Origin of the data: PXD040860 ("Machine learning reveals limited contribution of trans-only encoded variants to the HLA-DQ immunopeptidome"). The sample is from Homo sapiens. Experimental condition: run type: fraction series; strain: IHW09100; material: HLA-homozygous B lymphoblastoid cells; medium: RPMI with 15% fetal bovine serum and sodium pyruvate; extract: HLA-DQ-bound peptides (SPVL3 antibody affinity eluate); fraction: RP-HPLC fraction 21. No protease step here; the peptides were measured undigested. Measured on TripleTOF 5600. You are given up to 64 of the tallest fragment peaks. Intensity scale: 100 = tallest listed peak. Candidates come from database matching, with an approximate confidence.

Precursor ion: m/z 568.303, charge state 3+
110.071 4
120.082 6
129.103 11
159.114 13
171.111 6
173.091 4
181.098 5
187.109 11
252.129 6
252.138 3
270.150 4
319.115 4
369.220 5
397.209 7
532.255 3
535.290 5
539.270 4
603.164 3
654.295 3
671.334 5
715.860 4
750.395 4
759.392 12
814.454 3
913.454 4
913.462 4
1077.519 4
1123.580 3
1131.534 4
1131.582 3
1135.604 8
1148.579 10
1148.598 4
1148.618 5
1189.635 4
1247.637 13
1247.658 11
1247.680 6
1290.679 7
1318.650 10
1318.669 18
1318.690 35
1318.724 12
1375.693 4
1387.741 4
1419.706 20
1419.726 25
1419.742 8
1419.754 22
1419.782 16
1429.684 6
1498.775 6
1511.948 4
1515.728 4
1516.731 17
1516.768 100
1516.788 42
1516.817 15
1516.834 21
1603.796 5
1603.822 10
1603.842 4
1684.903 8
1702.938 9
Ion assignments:
120.082 → immonium F
159.114 → a2+
187.109 → b2+
252.138 → int PTA-H2O
270.150 → int PTA
369.220 → int PTAV
532.255 → y4+
539.270 → y8++
671.334 → y5-NH3+
750.395 → y13-NH3++
913.454 → y7-NH3+
1077.519 → y8+
1131.534 → y9-NH3+
1148.579 → y9+
1247.658 → y10+
1318.690 → y11+
1419.726 → y12+
1498.775 → y13-H2O+
1516.788 → y13+
1603.822 → y14+
Best match: VSPTAVAFLERNNRE [very strong, 99%]
Elemental formula: C73H119N23O24 | Calculated mass: 1701.8798 Da | Intensity explained: 32% | Backbone bonds with an ion: 8 of 14 | Protein match: Syntaxin-10 (STX10, O60499) | Neutral mass: 1701.887 Da | Residues whose order the peaks leave open: F8-R11, N12-E15